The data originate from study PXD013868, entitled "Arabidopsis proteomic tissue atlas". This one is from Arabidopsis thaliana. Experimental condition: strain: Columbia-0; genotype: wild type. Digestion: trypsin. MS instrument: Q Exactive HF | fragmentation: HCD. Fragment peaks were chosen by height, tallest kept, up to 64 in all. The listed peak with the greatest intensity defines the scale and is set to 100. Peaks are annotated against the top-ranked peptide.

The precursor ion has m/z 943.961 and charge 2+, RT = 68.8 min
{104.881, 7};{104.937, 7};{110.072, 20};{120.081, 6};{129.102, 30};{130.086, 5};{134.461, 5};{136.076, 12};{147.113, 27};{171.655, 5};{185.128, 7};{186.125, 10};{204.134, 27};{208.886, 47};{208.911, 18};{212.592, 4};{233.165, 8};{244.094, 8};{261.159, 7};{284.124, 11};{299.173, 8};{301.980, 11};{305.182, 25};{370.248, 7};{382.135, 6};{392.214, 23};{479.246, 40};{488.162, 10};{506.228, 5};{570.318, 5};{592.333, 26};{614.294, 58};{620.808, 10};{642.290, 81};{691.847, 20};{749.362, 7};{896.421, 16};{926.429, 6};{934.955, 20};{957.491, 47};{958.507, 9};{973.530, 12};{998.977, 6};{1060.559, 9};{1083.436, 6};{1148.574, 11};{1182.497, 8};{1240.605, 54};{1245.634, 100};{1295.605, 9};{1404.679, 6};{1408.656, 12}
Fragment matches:
147.113: y1
204.134: y2
305.182: y3
392.214: y4
479.246: y5
592.333: y6
1148.574: y12
1245.634: y13
691.847: y14^2
749.362: y15^2
261.159: b2
642.290: b5
1083.436: b10
1182.497: b11
1295.605: b12
1408.656: b13
129.102: y1-H2O
130.086: y1-NH3
186.125: y2-H2O
233.165: a2
614.294: a5
934.955: p-H2O^2
382.135: int EDH
110.072: immonium H
120.081: immonium F
Best match: FLEDHPGGDDVLLSSTGK
How sure: confident, 99%
Not ruled out: none found
Mods: none
Elemental formula: C82H127N21O30
Theoretical neutral mass: 1885.9058 Da
Intensity explained: 63%
Backbone bonds with an ion: 13 of 17